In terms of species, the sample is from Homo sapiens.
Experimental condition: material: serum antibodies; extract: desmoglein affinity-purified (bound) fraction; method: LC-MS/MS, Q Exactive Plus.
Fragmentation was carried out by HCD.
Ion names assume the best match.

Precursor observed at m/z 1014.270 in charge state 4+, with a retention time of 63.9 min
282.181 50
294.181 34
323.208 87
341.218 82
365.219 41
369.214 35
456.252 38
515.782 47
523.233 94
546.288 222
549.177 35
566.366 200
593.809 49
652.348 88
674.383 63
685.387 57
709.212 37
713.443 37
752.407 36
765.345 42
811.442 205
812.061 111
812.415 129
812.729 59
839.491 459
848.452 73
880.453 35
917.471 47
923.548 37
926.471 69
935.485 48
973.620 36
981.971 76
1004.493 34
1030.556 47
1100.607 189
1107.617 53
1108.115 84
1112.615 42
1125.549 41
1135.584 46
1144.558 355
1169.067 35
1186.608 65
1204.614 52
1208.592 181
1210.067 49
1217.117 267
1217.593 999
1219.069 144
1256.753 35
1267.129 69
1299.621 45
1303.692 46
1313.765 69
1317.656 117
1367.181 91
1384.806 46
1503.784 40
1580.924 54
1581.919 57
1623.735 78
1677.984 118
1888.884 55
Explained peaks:
y22(2+): 1217.593
y5: 546.288
y7: 811.442
y22-18(2+): 1208.592
y24(2+): 1317.656
y22(3+): 812.061
y25(2+): 1367.181
b3-18: 323.208
b3: 341.218
y17(2+): 981.971
b8: 848.452
y23(2+): 1267.129
y8: 926.471
y6: 674.383
b7: 685.387
y16-17: 1888.884
b12-18: 1204.614
b9: 935.485
b10-18: 1030.556
b9-18: 917.471
b13-18: 1303.692
b11: 1135.584
y11: 1299.621
y20(2+): 1125.549
y21(2+): 1169.067
Putative IDs:
- VLQSSGLYSLSSVVTVPSSSLGTQTYIC[Carbamidomethyl]NVN[Deamidated]HKPSNTK 85%
- another sequence or form 15%
Mods: carbamidomethylation on C28 and deamidation on N31 | Calculated mass: 4053.0365 Da | Backbone bonds with an ion: 17 of 37 | Stretches of unproven order: V1-Q3, S4-L7, L10-S11, S12-V13, S19-L21, G22-I27, C28-V30, P34-K38